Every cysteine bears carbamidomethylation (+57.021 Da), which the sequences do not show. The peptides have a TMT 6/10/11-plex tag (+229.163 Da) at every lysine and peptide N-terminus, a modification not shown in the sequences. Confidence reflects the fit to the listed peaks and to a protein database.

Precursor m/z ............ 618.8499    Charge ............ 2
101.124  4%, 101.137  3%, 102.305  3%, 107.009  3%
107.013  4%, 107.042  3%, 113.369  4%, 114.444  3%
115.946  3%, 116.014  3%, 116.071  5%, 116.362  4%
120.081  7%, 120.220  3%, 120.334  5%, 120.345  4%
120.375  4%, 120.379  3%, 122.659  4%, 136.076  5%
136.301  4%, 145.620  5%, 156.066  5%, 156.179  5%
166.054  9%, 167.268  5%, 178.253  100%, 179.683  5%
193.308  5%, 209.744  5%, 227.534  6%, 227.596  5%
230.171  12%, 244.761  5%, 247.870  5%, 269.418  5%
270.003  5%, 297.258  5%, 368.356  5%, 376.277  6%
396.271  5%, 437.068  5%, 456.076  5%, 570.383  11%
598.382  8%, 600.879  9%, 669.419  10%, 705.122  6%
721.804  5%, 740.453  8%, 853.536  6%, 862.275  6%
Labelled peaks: y1 166.054, b4 598.382, b5 669.419, b6 740.453, b7 853.536, a4 570.383, immonium F 120.081, intact tag 230.171
Candidate: GPTLAALFAM(ox)
Confidence: 70%
Other possibilities: none

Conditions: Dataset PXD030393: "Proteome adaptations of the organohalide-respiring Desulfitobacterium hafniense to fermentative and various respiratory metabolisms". The sample under study is from Desulfitobacterium hafniense DCB-2. Conditions of this sample: strain: DCB-2; material: cells; extract: OFF-Gel peptide fraction; fraction: 06. Proteolysis: trypsin. The mass spectrometer used was Orbitrap Fusion Lumos, with HCD as the fragmentation method.